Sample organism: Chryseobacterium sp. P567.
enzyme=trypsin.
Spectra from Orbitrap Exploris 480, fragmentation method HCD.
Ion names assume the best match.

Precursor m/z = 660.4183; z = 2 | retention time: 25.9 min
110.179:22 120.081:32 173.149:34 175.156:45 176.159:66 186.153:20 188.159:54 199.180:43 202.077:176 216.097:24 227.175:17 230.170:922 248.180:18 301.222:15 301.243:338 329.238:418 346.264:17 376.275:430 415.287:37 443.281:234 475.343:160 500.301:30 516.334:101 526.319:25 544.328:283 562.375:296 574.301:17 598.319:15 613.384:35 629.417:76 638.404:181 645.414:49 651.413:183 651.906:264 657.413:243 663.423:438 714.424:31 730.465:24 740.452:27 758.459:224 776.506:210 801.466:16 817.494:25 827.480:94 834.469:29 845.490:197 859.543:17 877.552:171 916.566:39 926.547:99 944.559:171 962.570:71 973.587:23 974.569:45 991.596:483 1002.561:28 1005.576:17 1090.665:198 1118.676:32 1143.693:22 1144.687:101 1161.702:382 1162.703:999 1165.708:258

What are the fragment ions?
intact tag (230.170), y7 (991.596), y4 (663.423), y1 (376.275), b1 (329.238), a1 (301.243), y3 (562.375), b3 (544.328), prec-NH3 2+ (651.906), b4 (657.413), b2 (443.281), b5 (758.459), y5 (776.506), b6 (845.490), prec-H2O 2+ (651.413), y6 (877.552), b7 (944.559), y2 (475.343), a3 (516.334), b7-H2O (926.547), b6-H2O (827.480), a4 (629.417), y4-H2O (645.414), y7-NH3 (974.569), a7 (916.566), a2 (415.287), b5-H2O (740.452), b3-H2O (526.319), a6 (817.494), internal NT (216.097), a5 (730.465), y7-H2O (973.587), y6-H2O (859.543)

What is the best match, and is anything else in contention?
[TMT6plex]-VNTLTSVK[TMT6plex]
Reliability: confident

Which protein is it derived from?
Nucleotide sugar dehydrogenase (EG352_10415, A0AAD1DV82, Chryseobacterium indologenes), residues 170 to 177.

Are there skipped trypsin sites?
No missed sites.